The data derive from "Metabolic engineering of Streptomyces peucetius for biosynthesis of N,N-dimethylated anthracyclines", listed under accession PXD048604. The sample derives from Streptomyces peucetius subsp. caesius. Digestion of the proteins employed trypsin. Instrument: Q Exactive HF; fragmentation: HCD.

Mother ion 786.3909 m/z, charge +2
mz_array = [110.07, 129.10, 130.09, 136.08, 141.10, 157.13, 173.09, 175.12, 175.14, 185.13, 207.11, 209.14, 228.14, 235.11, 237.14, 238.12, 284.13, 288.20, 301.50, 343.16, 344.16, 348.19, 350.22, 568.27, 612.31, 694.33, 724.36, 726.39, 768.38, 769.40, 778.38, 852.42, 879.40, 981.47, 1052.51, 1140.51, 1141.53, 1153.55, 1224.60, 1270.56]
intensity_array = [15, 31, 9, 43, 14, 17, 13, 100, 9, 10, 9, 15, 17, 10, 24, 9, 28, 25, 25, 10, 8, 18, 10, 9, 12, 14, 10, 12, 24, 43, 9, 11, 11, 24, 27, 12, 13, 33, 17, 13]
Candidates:
- LAYATAEQEEKYR | secure
Modified residues: none; Cleavages seen: 8 of 12; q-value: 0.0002; Source protein: DNA 3'-5' helicase (OGH68_16230, A0ABY6IAV2); Observed mass: 1570.767 Da; Residues the ladder does not order: L1-A2, E9-Y12
Annotation:
136.08: Y immonium
157.13: a2
173.09: internal AT
175.12: y1
185.13: b2
207.11: internal AY-CO
235.11: internal AY
348.19: b3
568.27: y9-H2O^2
694.33: y11^2
724.36: y5
852.42: y6
981.47: y7
1052.51: y8
1153.55: y9
1224.60: y10